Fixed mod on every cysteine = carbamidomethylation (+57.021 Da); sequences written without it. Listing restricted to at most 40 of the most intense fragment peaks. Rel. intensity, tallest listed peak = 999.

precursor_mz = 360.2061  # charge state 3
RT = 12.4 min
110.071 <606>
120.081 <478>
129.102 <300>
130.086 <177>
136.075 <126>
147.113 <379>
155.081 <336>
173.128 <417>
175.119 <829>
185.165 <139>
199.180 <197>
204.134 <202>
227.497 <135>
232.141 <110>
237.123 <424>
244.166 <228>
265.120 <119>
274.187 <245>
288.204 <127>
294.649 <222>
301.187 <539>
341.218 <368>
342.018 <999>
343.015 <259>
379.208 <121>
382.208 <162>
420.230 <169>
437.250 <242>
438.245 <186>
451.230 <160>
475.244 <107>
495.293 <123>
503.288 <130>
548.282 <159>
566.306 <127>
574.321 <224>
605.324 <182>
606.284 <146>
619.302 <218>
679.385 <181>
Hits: {"QASLLQHPGK": "99%"}
Observed mass: 1077.596 Da | Residues whose order the peaks leave open: Q1-L4
Fragment matches:
110.071,imm H
129.102,y1-H2O
130.086,y1-NH3
147.113,y1
204.134,y2
301.187,y3
379.208,LQH internal
382.208,b4-H2O
438.245,y4
495.293,b5-H2O
566.306,y5
679.385,y6

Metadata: The sample under study is from Bos taurus. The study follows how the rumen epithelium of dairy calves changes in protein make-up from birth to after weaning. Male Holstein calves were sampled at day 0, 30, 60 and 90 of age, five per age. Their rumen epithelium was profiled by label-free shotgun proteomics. Sample conditions: strain: Holstein; material: rumen epithelium. Enzyme: trypsin. Acquired on Q Exactive HF with HCD.